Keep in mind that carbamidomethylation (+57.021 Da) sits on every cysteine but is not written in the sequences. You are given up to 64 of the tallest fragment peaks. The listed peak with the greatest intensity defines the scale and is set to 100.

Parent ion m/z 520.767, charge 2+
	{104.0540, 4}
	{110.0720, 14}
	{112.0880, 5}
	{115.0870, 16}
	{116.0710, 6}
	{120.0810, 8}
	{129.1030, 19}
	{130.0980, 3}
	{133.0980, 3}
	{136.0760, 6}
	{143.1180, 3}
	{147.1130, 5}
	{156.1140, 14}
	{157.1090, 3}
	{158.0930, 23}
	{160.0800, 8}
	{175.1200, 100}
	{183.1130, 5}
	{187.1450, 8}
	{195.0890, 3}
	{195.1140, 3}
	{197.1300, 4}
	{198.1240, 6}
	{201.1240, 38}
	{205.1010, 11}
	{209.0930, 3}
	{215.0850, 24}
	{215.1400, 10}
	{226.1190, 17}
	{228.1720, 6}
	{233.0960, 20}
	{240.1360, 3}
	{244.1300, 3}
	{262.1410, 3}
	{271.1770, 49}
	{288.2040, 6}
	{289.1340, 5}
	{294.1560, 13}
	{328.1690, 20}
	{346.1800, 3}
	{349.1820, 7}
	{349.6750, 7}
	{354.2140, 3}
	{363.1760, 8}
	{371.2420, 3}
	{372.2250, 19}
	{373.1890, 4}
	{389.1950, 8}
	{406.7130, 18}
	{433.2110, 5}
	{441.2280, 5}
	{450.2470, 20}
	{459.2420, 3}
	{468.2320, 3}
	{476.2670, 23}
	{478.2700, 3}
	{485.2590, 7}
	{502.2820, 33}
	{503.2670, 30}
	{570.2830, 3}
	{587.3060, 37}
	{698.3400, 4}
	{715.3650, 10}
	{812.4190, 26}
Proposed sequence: DLPQHGFAR
Probability correct: 0.99
Elemental formula: C46H69N15O13
Monoisotopic mass: 1039.5199 Da
Bond coverage: 5 of 8
Species: Neurospora crassa
Residues the ladder does not order: D1-L2, G6-A8
Fragment annotation: 175.1200 -> y1; 450.2470 -> y4; 587.3060 -> y5; 294.1560 -> y5²⁺; 715.3650 -> y6; 812.4190 -> y7; 406.7130 -> y7²⁺; 157.1090 -> y1-H2O; 158.0930 -> y1-NH3; 570.2830 -> y5-NH3; 698.3400 -> y6-NH3; 349.6750 -> y6-NH3²⁺; 201.1240 -> a2; 195.0890 -> internal HG; 198.1240 -> internal PQ-CO; 226.1190 -> internal PQ; 363.1760 -> internal PQH; 110.0720 -> immonium H; 112.0880 -> immonium R-NH3; 120.0810 -> immonium F

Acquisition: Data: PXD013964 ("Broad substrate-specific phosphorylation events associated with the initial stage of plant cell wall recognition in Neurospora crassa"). The material is from Neurospora crassa. The sample: strain: FGSC 2489; genotype: wild type; medium: Vogel's salts, pre-grown on 2% sucrose; treatment: cellobiose; dose: 0.5%; time: 2 minute. Cleavage enzyme: trypsin. Instrument | Q Exactive.